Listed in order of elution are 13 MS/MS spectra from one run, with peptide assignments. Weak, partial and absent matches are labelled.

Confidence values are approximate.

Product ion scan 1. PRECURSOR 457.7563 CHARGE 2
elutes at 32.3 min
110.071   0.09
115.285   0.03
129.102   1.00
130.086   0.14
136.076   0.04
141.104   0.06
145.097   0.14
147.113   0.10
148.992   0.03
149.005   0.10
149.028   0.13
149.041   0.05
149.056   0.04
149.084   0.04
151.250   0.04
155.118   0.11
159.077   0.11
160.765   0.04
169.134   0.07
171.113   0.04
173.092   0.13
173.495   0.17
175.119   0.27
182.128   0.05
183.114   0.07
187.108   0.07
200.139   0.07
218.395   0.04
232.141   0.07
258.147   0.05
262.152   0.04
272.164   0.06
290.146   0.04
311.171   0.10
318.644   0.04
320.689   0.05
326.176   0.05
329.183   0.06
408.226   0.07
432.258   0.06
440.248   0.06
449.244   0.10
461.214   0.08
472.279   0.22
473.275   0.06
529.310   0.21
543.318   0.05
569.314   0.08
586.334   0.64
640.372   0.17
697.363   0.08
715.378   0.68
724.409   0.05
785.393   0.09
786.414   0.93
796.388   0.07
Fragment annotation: 175.119 y(1)+ +R; 262.152 y(2)+ +S; 432.258 y(4)+ +GL; 529.310 y(5)+ +P; 586.334 y(6)+ +G; 715.378 y(7)+ +E; 786.414 y(8)+ +A; 200.139 b(2)+ +KA; 329.183 b(3)+ +E; 697.363 y(7)-H2O+; 182.128 b(2)-H2O+; 183.114 b(2)-NH3+; 311.171 b(3)-H2O+; 449.244 p-NH3++; 171.113 int GL; 258.147 int GLS
Putative IDs:
1. KAEGPGLSR | 0.99
Chemical formula: C38H67N13O13
Source protein: Filamin-A (FLNA, P21333)
Neutral mass: 913.498 Da

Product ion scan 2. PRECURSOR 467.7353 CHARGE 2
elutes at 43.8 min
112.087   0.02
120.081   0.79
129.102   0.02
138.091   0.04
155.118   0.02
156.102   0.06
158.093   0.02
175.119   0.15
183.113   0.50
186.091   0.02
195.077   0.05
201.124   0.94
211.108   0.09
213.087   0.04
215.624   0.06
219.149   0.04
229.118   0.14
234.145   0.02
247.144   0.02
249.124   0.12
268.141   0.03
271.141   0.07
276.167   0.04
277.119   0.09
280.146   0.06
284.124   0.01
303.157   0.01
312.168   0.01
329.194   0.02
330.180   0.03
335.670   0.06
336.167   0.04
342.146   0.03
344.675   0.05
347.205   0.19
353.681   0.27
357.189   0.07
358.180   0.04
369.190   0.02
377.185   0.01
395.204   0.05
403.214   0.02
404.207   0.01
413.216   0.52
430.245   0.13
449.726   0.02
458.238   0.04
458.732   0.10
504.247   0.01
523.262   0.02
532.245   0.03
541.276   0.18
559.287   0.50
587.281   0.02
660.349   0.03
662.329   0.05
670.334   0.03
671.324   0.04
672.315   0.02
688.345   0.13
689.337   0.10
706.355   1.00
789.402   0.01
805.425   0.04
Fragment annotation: 175.119 y(1)+ +R; 276.167 y(2)+ +T; 347.205 y(3)+ +A; 430.245 y(4)+ +T[Dehydrated]; 215.624 y(4)++; 559.287 y(5)+ +E; 280.146 y(5)++; 706.355 y(6)+ +F; 353.681 y(6)++; 805.425 y(7)+ +V; 403.214 y(7)++; 229.118 b(2)+ +EV; 158.093 y(1)-NH3+; 329.194 y(3)-H2O+; 330.180 y(3)-NH3+; 413.216 y(4)-NH3+; 541.276 y(5)-H2O+; 271.141 y(5)-H2O++; 688.345 y(6)-H2O+; 689.337 y(6)-NH3+; 344.675 y(6)-H2O++; 211.108 b(2)-H2O+; 358.180 b(3)-H2O+; 201.124 a(2)+; 458.732 p-H2O++; 195.077 int ET[Dehydrated]-H2O; 213.087 int ET[Dehydrated]; 219.149 int VF-CO; 247.144 int VF; 249.124 int FE-CO; 277.119 int FE; 284.124 int ET[Dehydrated]A; 112.087 imm(R-NH3); 120.081 imm(F)
Putative IDs:
1. EVFET[Dehydrated]ATR | 0.90
Chemical formula: C41H63N11O14
Source protein: Rho-related GTP-binding protein RhoB (RHOB, P62745)
Neutral mass: 933.456 Da

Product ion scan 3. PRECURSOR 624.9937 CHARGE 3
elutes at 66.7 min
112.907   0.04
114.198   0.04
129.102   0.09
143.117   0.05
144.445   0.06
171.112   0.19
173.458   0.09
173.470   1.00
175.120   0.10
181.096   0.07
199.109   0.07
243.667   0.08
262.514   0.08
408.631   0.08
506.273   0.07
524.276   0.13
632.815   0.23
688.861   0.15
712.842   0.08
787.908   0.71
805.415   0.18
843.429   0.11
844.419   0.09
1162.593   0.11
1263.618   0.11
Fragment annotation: none made
Putative IDs: no reliable match
Neutral mass: 1871.959 Da

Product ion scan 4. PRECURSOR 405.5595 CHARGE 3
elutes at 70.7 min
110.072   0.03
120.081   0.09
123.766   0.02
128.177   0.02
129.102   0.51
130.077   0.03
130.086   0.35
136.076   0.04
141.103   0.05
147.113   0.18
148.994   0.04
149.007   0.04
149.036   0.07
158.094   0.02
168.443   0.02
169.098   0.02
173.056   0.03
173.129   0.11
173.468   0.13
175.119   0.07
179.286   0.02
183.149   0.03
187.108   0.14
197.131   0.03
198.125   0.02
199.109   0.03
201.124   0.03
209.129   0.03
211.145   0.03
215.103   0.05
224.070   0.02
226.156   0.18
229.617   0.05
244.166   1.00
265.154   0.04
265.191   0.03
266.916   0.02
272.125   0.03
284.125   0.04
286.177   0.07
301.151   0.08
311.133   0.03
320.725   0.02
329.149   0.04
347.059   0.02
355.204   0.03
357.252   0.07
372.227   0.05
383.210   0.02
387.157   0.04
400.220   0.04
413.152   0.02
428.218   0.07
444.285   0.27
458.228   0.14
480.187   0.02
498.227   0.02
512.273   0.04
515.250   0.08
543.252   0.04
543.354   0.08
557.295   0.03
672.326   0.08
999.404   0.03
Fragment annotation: 147.113 y(1)+ +K; 244.166 y(2)+ +P; 357.252 y(3)+ +L; 444.285 y(4)+ +S; 543.354 y(5)+ +V; 286.177 b(2)+ +VK[Carboxymethyl]; 458.228 b(4)+ +GD; 229.617 b(4)++; 557.295 b(5)+ +V; 672.326 b(6)+ +D; 129.102 y(1)-H2O+; 130.086 y(1)-NH3+; 226.156 y(2)-H2O+; 169.098 int VS-H2O; 173.056 int GD; 173.129 int SL-CO; 183.149 int LP-CO; 187.108 int VS; 201.124 int SL; 211.145 int LP; 215.103 int DV; 272.125 int GDV; 387.157 int GDVD
Putative IDs:
1. VK[Carboxymethyl]GDVDVSLPK | 0.75
2. something unlisted | 0.25
Neutral mass: 1213.657 Da

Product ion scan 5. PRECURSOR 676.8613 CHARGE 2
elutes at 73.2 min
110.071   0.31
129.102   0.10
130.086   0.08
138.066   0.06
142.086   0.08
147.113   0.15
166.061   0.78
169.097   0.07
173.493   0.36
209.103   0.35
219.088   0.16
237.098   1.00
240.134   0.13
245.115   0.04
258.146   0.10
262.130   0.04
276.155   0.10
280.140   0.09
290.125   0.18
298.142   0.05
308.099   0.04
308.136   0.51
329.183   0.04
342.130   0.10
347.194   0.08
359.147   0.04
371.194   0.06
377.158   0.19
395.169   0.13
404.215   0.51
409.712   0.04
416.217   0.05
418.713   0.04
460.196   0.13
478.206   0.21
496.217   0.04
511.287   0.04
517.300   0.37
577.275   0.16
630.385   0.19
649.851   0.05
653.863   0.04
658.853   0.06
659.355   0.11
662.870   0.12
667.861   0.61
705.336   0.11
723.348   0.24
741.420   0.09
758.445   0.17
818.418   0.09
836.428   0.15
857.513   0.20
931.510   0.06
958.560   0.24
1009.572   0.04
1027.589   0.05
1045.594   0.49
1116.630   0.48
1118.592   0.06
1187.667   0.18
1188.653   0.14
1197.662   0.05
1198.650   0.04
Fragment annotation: 147.113 y(1)+ +K; 276.155 y(2)+ +E; 347.194 y(3)+ +A; 404.215 y(4)+ +G; 517.300 y(5)+ +L; 630.385 y(6)+ +I; 758.445 y(7)+ +Q; 857.513 y(8)+ +V; 958.560 y(9)+ +T; 1045.594 y(10)+ +S; 1116.630 y(11)+ +A; 1187.667 y(12)+ +A; 166.061 b(1)+ +[Formyl]-H; 237.098 b(2)+ +A; 308.136 b(3)+ +A; 395.169 b(4)+ +S; 496.217 b(5)+ +T; 298.142 b(6)++ +V; 723.348 b(7)+ +Q; 836.428 b(8)+ +I; 418.713 b(8)++; 129.102 y(1)-H2O+; 130.086 y(1)-NH3+; 258.146 y(2)-H2O+; 329.183 y(3)-H2O+; 741.420 y(7)-NH3+; 1027.589 y(10)-H2O+; 219.088 b(2)-H2O+; 290.125 b(3)-H2O+; 377.158 b(4)-H2O+; 478.206 b(5)-H2O+; 577.275 b(6)-H2O+; 705.336 b(7)-H2O+; 818.418 b(8)-H2O+; 409.712 b(8)-H2O++; 931.510 b(9)-H2O+; 138.066 a(1)+; 209.103 a(2)+; 280.140 a(3)+; 667.861 p-H2O++; 371.194 int LGAE; 416.217 int STVQ; 110.071 imm(H)
Putative IDs:
1. [Formyl]-HAASTVQILGAEK | 0.90
Chemical formula: C58H97N17O20
Source protein: Nucleolar protein 58 (NOP58, Q9Y2X3)
Neutral mass: 1351.708 Da

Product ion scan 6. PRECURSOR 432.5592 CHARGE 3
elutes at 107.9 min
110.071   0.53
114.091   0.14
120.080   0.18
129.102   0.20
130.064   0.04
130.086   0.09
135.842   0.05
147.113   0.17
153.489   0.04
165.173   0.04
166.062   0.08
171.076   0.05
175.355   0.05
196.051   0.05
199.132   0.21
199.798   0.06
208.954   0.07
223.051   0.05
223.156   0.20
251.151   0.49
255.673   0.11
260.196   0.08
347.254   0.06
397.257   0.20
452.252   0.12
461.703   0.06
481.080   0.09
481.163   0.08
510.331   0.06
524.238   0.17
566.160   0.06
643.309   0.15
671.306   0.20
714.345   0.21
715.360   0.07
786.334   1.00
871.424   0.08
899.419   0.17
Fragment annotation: 147.113 y(1)+ +K; 260.196 y(2)+ +L; 397.257 y(3)+ +H; 199.132 y(3)++; 255.673 y(4)++ +L; 671.306 b(6)+; 786.334 b(7)+ +D; 899.419 b(8)+ +L; 129.102 y(1)-H2O+; 130.086 y(1)-NH3+; 114.091 a(1)+; 643.309 a(6)+; 871.424 a(8)+; 223.156 int LH-CO; 251.151 int LH; 110.071 imm(H)
Putative IDs:
1. [Formyl]-ISMPDVDLHLK | 0.80
2. IS[Formyl]MPDVDLHLK | 0.10
The fragments leave the site open.
Source protein: Neuroblast differentiation-associated protein AHNAK (AHNAK, Q09666)
Neutral mass: 1294.656 Da

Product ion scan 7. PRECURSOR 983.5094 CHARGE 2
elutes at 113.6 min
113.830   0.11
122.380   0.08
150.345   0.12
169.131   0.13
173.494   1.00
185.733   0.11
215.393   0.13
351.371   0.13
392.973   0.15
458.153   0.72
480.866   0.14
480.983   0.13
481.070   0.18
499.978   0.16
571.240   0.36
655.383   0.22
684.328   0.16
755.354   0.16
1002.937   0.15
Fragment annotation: 655.383 y(6)+; 458.153 b(5)+; 571.240 b(6)+ +L; 684.328 b(7)+ +L; 755.354 b(8)+ +A
Putative IDs:
1. [Formyl]-DAGEGLLAVQITDPEGKPK | 0.40
2. something unlisted | 0.60
Neutral mass: 1965.004 Da

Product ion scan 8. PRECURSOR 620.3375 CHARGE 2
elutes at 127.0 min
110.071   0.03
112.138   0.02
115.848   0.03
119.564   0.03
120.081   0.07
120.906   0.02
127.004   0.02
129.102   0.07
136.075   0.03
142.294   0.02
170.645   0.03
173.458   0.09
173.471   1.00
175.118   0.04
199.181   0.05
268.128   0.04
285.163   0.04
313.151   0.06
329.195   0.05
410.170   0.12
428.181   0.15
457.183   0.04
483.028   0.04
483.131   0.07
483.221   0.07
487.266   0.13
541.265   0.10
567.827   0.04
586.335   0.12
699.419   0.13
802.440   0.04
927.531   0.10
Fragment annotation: 175.118 y(1)+ +R; 329.195 y(3)+ +PG; 487.266 y(5)+ +GT; 586.335 y(6)+ +V; 699.419 y(7)+ +L; 927.531 y(9)+ +DI; 313.151 b(3)+ +[Formyl]-NGI; 428.181 b(4)+ +D; 541.265 b(5)+ +I; 410.170 b(4)-H2O+
Putative IDs:
1. [Formyl]-NGIDILVGTPGR | 0.85
2. something unlisted | 0.15
Chemical formula: C53H90N16O18
Neutral mass: 1238.660 Da

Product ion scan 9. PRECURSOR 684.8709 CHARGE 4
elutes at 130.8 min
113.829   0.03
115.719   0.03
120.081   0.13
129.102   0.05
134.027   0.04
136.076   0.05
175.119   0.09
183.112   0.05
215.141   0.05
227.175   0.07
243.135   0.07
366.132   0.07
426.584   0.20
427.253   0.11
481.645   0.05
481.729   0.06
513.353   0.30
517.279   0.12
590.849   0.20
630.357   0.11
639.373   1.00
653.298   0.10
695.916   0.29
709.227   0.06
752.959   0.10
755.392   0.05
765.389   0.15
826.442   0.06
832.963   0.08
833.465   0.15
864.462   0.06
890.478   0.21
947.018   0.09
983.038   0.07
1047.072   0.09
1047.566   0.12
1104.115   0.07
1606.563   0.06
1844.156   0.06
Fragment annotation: 175.119 y(1)+ +R; 513.353 y(4)+ +KPL; 590.849 y(10)++; 639.373 y(11)++ +P; 426.584 y(11)+++; 695.916 y(12)++ +L; 832.963 y(14)++ +C[Carboxymethyl]I; 890.478 y(15)++ +D; 947.018 y(16)++ +L; 1047.072 y(18)++ +EA; 755.392 b(8)-H2O+; 826.442 b(9)-H2O+; 215.141 int TL; 227.175 int LL; 243.135 int LE; 833.465 y(14)++ iso1; 1047.566 y(18)++ iso1
Putative IDs:
1. ASGTTLLEALDC[Carboxymethyl]ILPPTRPTDKPLR | 0.90
Chemical formula: C119H202N32O39S
Neutral mass: 2735.454 Da

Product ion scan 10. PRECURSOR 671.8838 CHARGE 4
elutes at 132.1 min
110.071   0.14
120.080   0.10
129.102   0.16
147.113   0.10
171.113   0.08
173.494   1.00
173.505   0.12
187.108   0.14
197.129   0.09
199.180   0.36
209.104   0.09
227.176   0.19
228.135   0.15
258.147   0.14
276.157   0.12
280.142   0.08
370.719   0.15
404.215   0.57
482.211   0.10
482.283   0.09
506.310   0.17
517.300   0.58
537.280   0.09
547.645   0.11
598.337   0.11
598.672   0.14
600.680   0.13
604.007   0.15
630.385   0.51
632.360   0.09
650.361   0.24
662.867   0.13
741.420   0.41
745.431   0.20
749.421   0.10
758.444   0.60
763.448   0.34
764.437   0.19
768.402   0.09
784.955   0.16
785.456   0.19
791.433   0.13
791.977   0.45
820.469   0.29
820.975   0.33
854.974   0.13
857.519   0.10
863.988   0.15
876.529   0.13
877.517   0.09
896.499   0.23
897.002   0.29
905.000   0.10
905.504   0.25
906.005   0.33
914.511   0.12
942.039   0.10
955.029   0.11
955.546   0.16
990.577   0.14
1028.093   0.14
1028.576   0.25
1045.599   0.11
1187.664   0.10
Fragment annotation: 147.113 y(1)+ +K; 276.157 y(2)+ +E; 404.215 y(4)+ +GA; 517.300 y(5)+ +L; 630.385 y(6)+ +I; 758.444 y(7)+ +Q; 857.519 y(8)+ +V; 1045.599 y(10)+ +ST; 1187.664 y(12)+ +AA; 662.867 y(13)++ +H; 791.433 y(15)++ +AK[Carboxymethyl]; 905.000 y(17)++ +NL; 227.176 b(2)+ +LI; 506.310 b(5)+ +AHA; 650.361 b(7)+ +GS; 763.448 b(8)+ +L; 876.529 b(9)+ +L; 990.577 b(10)+ +N; 784.955 b(15)++; 820.469 b(16)++ +A; 863.988 b(17)++ +S; 914.511 b(18)++ +T; 129.102 y(1)-H2O+; 258.147 y(2)-H2O+; 741.420 y(7)-NH3+; 370.719 y(7)-H2O++; 1028.576 y(10)-NH3+; 632.360 b(7)-H2O+; 745.431 b(8)-H2O+; 854.974 b(17)-H2O++; 905.504 b(18)-H2O++; 906.005 b(18)-NH3++; 955.029 b(19)-H2O++; 199.180 a(2)+; 171.113 int LG; 209.104 int AH; 228.135 int LN; 280.142 int AHA; 110.071 imm(H); 785.456 b(15)++ iso1; 820.975 b(16)++ iso1
Putative IDs:
1. LIAHAGSLLNLAK[Carboxymethyl]HAASTVQILGAEK | 0.75
2. something unlisted | 0.25
Neutral mass: 2683.506 Da

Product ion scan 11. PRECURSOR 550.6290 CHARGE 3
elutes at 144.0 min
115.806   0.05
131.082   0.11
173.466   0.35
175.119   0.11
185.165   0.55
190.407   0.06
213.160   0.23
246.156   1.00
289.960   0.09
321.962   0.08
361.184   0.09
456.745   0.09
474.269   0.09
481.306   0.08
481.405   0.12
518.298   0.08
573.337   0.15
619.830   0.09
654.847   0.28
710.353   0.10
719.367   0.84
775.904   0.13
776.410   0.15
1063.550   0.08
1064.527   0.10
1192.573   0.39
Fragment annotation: 175.119 y(1)+ +R; 246.156 y(2)+ +A; 361.184 y(3)+ +D; 474.269 y(4)+ +L; 573.337 y(5)+ +V; 518.298 y(9)++; 654.847 y(12)++ +ASD; 719.367 y(13)++ +E; 775.904 y(14)++ +I; 213.160 b(2)+ +VI; 710.353 y(13)-H2O++; 185.165 a(2)+; 776.410 y(14)++ iso1
Putative IDs:
1. VIEASDVVLEVLDAR + a sodium ion in place of a proton (+21.982 Da) (site open) | 0.90
Source protein: Guanine nucleotide-binding protein-like 3 (GNL3, Q9BVP2)
Neutral mass: 1648.865 Da

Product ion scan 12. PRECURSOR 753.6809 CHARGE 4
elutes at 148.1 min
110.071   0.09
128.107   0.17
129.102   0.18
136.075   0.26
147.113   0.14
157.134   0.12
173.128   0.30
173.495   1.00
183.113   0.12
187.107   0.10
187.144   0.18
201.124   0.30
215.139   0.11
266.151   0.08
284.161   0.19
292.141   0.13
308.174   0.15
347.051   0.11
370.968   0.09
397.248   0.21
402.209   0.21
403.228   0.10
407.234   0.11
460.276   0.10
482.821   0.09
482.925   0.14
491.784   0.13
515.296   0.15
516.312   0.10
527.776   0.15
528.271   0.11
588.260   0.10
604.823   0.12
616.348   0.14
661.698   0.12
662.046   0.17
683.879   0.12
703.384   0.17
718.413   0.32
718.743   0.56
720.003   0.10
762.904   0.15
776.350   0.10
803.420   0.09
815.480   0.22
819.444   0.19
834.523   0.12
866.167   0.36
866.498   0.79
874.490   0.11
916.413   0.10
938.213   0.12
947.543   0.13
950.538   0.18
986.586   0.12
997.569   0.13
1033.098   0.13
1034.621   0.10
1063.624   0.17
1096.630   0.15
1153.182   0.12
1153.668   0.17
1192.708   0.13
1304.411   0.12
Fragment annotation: 147.113 y(1)+ +K; 403.228 y(3)+ +QQ; 516.312 y(4)+ +L; 950.538 y(8)+; 1063.624 y(9)+ +L; 866.498 y(15)++; 997.569 y(17)++ +VY; 1033.098 y(18)++ +A; 1153.668 y(20)++ +IQ; 201.124 b(2)+ +VT; 947.543 b(9)+; 129.102 y(1)-H2O+; 183.113 b(2)-H2O+; 284.161 b(3)-H2O+; 397.248 b(4)-H2O+; 803.420 b(15)-NH3++; 173.128 a(2)+; 292.141 int PGH; 308.174 int GHI; 110.071 imm(H); 136.075 imm(Y)
Putative IDs:
1. VTTLPGHIQAVYVQN[Deamidated]VVKLYASILQQK | 0.75
2. VTTLPGHIQAVYVQ[Deamidated]NVVKLYASILQQK | 0.15
3. something unlisted | 0.10
The fragments leave the site open.
Source protein: AP-3 complex subunit delta-1 (AP3D1, O14617)
Neutral mass: 3010.694 Da

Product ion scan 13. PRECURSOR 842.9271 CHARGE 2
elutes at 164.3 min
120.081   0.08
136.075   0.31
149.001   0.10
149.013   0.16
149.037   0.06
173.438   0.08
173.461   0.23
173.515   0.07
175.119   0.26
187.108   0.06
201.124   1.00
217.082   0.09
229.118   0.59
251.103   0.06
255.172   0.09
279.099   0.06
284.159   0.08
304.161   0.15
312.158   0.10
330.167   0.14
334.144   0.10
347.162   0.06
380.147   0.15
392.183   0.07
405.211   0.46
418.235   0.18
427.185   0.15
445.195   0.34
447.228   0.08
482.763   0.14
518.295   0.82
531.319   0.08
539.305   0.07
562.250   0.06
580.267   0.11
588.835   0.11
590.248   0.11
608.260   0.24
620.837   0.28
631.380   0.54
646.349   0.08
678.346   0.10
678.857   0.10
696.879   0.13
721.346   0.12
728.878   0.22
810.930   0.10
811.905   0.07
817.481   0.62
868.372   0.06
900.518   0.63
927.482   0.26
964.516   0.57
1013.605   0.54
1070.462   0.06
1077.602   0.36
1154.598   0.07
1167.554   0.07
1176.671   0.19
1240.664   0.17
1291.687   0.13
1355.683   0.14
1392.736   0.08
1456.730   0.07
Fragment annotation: 175.119 y(1)+ +R; 304.161 y(2)+ +E; 405.211 y(3)+ +T; 518.295 y(4)+ +L; 631.380 y(5)+ +I; 817.481 y(6)+ +K[Carboxymethyl]; 964.516 y(7)+ +M[Oxidation]; 482.763 y(7)++; 1077.602 y(8)+ +L; 539.305 y(8)++; 1240.664 y(9)+ +Y; 620.837 y(9)++; 1355.683 y(10)+ +D; 678.346 y(10)++; 1456.730 y(11)+ +T; 728.878 y(11)++; 229.118 b(2)+ +DL; 330.167 b(3)+ +T; 445.195 b(4)+ +D; 608.260 b(5)+ +Y; 721.346 b(6)+ +L; 868.372 b(7)+ +M[Oxidation]; 1167.554 b(9)+ +K[Carboxymethyl]I; 900.518 y(7)-CH4SO+; 1013.605 y(8)-CH4SO+; 1176.671 y(9)-CH4SO+; 588.835 y(9)-CH4SO++; 1291.687 y(10)-CH4SO+; 646.349 y(10)-CH4SO++; 1392.736 y(11)-CH4SO+; 696.879 y(11)-CH4SO++; 312.158 b(3)-H2O+; 427.185 b(4)-H2O+; 590.248 b(5)-H2O+; 201.124 a(2)+; 580.267 a(5)+; 810.930 p-CH4SO++; 217.082 int TD; 251.103 int DY-CO; 279.099 int DY; 334.144 int M[Oxidation]K[Carboxymethyl]; 380.147 int TDY; 392.183 int DYL; 447.228 int LM[Oxidation]K[Carboxymethyl]; 136.075 imm(Y)
Putative IDs:
1. DLTDYLM[Oxidation]K[Carboxymethyl]ILTER | 0.75
2. something unlisted | 0.25
Neutral mass: 1683.840 Da

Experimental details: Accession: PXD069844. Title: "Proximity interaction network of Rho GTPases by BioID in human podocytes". The sample derives from Homo sapiens. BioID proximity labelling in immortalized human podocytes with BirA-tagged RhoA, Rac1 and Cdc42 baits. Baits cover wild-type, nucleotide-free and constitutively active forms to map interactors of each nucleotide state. Digestion of the proteins employed trypsin. The instrument in this experiment was Orbitrap Fusion.